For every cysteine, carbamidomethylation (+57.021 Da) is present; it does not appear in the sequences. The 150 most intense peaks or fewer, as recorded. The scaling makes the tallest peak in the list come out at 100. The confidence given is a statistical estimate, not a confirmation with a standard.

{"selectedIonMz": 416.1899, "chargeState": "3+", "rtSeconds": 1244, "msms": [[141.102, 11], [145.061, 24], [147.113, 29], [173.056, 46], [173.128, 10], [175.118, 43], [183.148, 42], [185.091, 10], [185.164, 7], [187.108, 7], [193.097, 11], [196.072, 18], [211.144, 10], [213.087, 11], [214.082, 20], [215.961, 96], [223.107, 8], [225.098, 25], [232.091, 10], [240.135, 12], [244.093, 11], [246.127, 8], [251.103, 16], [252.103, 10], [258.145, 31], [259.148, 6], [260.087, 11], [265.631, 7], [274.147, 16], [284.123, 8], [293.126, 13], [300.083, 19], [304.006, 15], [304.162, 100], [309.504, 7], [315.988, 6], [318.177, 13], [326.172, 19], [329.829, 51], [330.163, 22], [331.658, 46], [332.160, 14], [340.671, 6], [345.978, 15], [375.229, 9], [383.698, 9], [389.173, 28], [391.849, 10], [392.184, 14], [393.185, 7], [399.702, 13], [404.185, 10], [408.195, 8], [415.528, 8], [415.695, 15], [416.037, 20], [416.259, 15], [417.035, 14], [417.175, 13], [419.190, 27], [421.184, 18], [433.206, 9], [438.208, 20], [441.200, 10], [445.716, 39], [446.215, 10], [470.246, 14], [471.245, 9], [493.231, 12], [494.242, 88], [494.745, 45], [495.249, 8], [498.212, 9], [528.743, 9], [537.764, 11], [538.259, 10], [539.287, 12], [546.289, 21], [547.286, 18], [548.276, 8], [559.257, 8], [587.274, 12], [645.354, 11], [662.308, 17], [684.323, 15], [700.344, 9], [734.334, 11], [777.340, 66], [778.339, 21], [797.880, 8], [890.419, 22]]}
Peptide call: DGSPLDDKDER, probability 99%
Modifications: none
Calculated monoisotopic mass: 1245.5473 Da
Error: +0.4 ppm
Backbone bonds with an ion: 9 of 10
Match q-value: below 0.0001
Taxon: Bos taurus
Residues the ladder does not order: D1-G2
Assignments:
175.12: y1
304.16: y2
419.19: y3
274.15: y4^2
662.31: y5
331.66: y5^2
777.34: y6
389.17: y6^2
890.42: y7
445.72: y7^2
494.24: y8^2
329.83: y8^3
537.76: y9^2
173.06: b2
260.09: b3
265.63: y4-17^2
145.06: a2
232.09: a3
183.15: int. PL-28
185.09: int. SP
211.14: int. PL
326.17: int. PLD
441.20: int. PLDD
684.32: int. PLDDKD
330.16: y8^3+i
332.16: y5^2+i
446.22: y7^2+i
494.75: y8^2+i
495.25: y8^2+2i
778.34: y6+i

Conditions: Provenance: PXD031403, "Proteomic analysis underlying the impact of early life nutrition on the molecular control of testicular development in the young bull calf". Species of origin: Bos taurus. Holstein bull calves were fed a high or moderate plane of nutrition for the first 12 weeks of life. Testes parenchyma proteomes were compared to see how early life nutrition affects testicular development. The sample: material: testes parenchyma. Enzymatic digestion was performed using trypsin. Note that the data were acquired on Q Exactive with HCD fragmentation.